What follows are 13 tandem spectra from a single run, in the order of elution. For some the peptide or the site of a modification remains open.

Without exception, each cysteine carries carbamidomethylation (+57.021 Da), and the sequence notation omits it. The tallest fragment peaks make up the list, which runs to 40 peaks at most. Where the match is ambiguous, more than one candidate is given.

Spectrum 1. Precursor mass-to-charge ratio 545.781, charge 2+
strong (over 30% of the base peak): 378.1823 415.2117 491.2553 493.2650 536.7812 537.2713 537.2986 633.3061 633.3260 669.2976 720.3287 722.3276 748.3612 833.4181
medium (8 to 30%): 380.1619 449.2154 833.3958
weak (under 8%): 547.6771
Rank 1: EKISSPAACK
Confidence: secure
Theoretical neutral mass: 1089.5488 Da
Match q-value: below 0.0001
Observed mass: 1089.547 Da
Fragment ions: {"378.1823": "y(3)", "449.2154": "y(4)", "536.7812": "p-H2O^2+", "537.2713": "p-NH3^2+", "633.3061": "y(6)", "720.3287": "y(7)", "833.4181": "y(8)"}

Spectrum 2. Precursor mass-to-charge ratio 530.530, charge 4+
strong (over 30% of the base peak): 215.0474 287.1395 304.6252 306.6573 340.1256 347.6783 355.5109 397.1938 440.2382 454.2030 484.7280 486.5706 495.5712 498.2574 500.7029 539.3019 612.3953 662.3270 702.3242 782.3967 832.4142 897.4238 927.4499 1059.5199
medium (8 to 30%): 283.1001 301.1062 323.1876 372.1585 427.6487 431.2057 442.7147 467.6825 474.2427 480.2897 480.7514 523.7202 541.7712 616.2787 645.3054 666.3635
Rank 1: AKVIAGAANNQLADENVHGAR
Confidence: probable
Theoretical neutral mass: 2118.0930 Da
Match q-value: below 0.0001
Observed mass: 2118.091 Da
Fragment ions: {"440.2382": "y(4)", "480.7514": "y(19)^4+", "484.7280": "y(9)^2+", "539.3019": "y(5)", "662.3270": "y(12)^2+", "782.3967": "y(7)", "897.4238": "y(8)"}

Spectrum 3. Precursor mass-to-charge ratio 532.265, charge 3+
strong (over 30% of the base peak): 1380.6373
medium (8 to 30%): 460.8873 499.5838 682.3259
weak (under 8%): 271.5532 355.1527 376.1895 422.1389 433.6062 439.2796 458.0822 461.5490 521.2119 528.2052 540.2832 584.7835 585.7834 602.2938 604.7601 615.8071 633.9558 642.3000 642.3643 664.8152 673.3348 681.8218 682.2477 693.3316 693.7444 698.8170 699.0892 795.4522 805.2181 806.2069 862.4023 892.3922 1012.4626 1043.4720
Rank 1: TIDWRPTYSVNDK
Confidence: favoured
Observed mass: 1593.773 Da
Fragment ions: {"376.1895": "y(3)", "460.8873": "y(11)^3+", "540.2832": "y(9)^2+", "681.8218": "y(11)-H2O^2+", "682.3259": "y(11)-NH3^2+", "1380.6373": "y(11)"}

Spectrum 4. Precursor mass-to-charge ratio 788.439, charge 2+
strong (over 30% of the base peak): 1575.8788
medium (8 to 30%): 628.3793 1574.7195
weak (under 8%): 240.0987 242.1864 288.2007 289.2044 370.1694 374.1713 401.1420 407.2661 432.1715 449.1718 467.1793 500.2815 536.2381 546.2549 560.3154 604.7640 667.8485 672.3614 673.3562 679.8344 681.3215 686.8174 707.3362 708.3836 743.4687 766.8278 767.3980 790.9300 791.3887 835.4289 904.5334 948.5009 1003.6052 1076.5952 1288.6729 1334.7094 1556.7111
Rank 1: IKDTDVYIKPDIR
Confidence: secure
Theoretical neutral mass: 1574.8668 Da
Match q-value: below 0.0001
Observed mass: 1574.863 Da
Fragment ions: {"242.1864": "b(2)", "288.2007": "y(2)", "500.2815": "y(4)", "628.3793": "y(5)", "667.8485": "y(11)^2+", "672.3614": "b(6)", "835.4289": "b(7)", "904.5334": "y(7)", "948.5009": "b(8)", "1003.6052": "y(8)", "1076.5952": "b(9)", "1288.6729": "b(11)", "1334.7094": "y(11)", "1575.8788": "p"}

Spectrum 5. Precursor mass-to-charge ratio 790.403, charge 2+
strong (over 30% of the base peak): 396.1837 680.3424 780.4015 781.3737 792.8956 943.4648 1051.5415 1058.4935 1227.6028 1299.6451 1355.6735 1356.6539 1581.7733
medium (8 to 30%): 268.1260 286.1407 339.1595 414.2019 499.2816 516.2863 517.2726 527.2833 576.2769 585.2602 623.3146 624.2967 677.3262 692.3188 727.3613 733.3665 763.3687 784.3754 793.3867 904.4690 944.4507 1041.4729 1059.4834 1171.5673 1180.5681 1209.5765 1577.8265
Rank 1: INTAEFIVSNSDAAK
Confidence: probable
Theoretical neutral mass: 1578.7890 Da
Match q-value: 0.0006
Observed mass: 1578.791 Da
Fragment ions: {"517.2726": "y(10)-H2O^2+", "692.3188": "y(7)", "904.4690": "y(9)", "1051.5415": "y(10)", "1180.5681": "y(11)"}

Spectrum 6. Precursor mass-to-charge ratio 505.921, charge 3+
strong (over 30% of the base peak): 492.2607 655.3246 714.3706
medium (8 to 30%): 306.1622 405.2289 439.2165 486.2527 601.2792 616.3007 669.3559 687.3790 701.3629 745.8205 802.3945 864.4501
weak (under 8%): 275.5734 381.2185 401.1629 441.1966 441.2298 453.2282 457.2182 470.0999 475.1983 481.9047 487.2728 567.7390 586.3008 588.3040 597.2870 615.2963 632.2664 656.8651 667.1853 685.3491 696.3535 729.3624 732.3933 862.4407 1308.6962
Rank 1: VKEDLEFYSVMR
Confidence: probable
Theoretical neutral mass: 1514.7439 Da
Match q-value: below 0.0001
Observed mass: 1514.741 Da
Fragment ions: {"306.1622": "y(2)", "405.2289": "y(3)", "457.2182": "y(7)-H2O^2+", "492.2607": "y(4)", "597.2870": "b(10)-NH3^2+", "655.3246": "y(5)", "696.3535": "b(6)-H2O", "714.3706": "b(6)", "802.3945": "y(6)"}

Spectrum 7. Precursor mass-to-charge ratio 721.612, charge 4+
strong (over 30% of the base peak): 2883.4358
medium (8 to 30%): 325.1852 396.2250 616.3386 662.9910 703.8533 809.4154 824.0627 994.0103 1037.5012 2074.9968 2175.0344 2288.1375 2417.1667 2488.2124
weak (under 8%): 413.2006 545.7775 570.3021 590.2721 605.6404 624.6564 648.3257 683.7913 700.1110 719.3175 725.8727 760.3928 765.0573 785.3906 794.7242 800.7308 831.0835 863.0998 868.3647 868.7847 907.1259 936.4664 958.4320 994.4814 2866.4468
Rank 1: APNLAELTSNGVHEGTNRYEIGNADLK
Confidence: probable
Theoretical neutral mass: 2882.4159 Da
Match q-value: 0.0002
Observed mass: 2882.419 Da
Fragment ions: {"325.1852": "int(PNL)", "396.2250": "b(4)", "662.9910": "y(18)^3+", "703.8533": "y(26)^4+", "725.8727": "y(13)^2+", "994.4814": "b(10)-NH3", "1037.5012": "y(19)^2+", "2175.0344": "y(20)", "2288.1375": "y(21)", "2417.1667": "y(22)", "2488.2124": "y(23)", "2883.4358": "p"}

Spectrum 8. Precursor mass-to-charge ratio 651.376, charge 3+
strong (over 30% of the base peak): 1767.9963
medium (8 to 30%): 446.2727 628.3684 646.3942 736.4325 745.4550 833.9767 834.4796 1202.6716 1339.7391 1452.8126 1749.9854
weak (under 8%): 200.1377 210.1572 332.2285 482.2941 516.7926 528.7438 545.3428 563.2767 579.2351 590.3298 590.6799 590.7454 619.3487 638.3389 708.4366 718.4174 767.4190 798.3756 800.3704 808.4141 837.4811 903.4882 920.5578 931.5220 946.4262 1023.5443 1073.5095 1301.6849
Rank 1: AITTILHGLTGEVTVNGKK
Confidence: secure
Theoretical neutral mass: 1951.1102 Da
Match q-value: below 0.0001
Observed mass: 1951.106 Da
Fragment ions: {"332.2285": "y(3)", "446.2727": "y(4)", "482.2941": "b(5)-H2O", "516.7926": "y(10)^2+", "545.3428": "y(5)", "628.3684": "y(6)-H2O", "646.3942": "y(6)", "745.4550": "y(7)", "833.9767": "y(16)^2+", "834.4796": "y(16)^2+ isotope", "920.5578": "b(9)", "931.5220": "y(9)", "1202.6716": "y(12)", "1339.7391": "y(13)", "1452.8126": "y(14)", "1749.9854": "y(17)-H2O", "1767.9963": "y(17)"}

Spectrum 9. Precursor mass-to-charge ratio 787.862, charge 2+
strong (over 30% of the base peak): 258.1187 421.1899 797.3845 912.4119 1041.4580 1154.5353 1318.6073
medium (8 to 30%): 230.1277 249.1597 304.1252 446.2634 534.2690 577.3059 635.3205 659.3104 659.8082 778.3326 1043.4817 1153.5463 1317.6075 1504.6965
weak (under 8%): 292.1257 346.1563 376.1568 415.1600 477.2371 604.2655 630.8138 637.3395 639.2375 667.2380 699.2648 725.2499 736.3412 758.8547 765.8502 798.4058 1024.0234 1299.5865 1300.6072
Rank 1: AWYLEDGYMEAVK
Confidence: secure
Theoretical neutral mass: 1573.7123 Da
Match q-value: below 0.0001
Observed mass: 1573.709 Da
Fragment ions: {"230.1277": "a(2)", "258.1187": "b(2)", "421.1899": "b(3)", "446.2634": "y(4)", "534.2690": "b(4)", "577.3059": "y(5)", "659.3104": "y(11)^2+", "778.3326": "b(6)", "797.3845": "y(7)", "912.4119": "y(8)", "1041.4580": "y(9)", "1154.5353": "y(10)", "1299.5865": "y(11)-H2O", "1317.6075": "y(11)"}

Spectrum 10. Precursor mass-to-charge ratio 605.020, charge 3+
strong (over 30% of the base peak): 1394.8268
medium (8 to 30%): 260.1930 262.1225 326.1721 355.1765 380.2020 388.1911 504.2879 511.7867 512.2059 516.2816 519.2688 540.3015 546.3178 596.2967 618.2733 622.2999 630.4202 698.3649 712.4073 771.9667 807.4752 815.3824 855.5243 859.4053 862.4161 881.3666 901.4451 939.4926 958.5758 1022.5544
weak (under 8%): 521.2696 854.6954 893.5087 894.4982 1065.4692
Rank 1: ISAFPIDLTPQKEILK
Confidence: probable
Theoretical neutral mass: 1812.0397 Da
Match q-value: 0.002
Observed mass: 1812.038 Da
Fragment ions: {"260.1930": "y(2)", "326.1721": "int(PID)", "516.2816": "b(5)", "540.3015": "int(PIDLT)", "630.4202": "y(5)", "855.5243": "y(7)", "1394.8268": "y(12)"}

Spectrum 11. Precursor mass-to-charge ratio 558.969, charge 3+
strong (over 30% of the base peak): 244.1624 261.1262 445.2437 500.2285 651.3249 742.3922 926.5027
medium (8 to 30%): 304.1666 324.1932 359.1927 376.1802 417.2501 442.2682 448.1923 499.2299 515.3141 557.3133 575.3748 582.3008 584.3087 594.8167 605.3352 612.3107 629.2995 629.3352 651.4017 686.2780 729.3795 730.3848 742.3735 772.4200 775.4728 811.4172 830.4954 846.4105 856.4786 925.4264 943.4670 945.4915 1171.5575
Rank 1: LFLDPYAIHFVDPK
Confidence: probable
Theoretical neutral mass: 1673.8817 Da
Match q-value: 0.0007
Observed mass: 1673.885 Da
Fragment ions: {"244.1624": "y(2)", "359.1927": "y(3)", "445.2437": "int(PYAI)", "499.2299": "int(HFVD)", "582.3008": "int(PYAIH)", "605.3352": "y(5)", "651.3249": "y(11)^2+", "742.3922": "y(6)", "926.5027": "y(8)"}

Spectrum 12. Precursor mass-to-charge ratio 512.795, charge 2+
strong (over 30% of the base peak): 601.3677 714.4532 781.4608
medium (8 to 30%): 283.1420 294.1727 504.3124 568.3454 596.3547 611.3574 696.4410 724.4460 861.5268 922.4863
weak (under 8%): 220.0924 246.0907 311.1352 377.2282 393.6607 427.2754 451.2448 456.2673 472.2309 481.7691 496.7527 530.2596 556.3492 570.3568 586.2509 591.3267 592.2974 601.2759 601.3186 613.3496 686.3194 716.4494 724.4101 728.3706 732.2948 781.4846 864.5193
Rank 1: YFLPPFIK
Confidence: secure
Theoretical neutral mass: 1023.5793 Da
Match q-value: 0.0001
Observed mass: 1023.575 Da
Fragment ions: {"283.1420": "a(2)", "311.1352": "b(2)", "504.3124": "y(4)", "601.3677": "y(5)", "714.4532": "y(6)", "861.5268": "y(7)"}

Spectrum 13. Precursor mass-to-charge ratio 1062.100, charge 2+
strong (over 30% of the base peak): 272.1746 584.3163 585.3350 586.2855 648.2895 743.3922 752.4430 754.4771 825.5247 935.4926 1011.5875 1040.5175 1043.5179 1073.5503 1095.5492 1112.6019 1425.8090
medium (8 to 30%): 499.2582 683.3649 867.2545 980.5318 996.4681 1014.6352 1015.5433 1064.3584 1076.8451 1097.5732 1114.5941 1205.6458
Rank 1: NAIAESLSNLVWAPIINGLK
Confidence: probable
Theoretical neutral mass: 2122.1786 Da
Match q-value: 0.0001
Observed mass: 2122.185 Da
Fragment ions: {"499.2582": "b(5)", "586.2855": "b(6)", "754.4771": "y(7)", "825.5247": "y(8)", "1011.5875": "y(9)", "1095.5492": "b(11)-NH3", "1112.6019": "b(11)"}

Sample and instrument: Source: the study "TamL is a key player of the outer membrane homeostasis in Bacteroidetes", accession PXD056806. The specimen is from Flavobacterium johnsoniae. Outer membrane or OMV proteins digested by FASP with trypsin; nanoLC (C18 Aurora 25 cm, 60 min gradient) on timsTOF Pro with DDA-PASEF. Conditions of this sample: medium: CYE medium. Peptides were generated by digestion with trypsin. For these measurements the instrument was timsTOF Pro.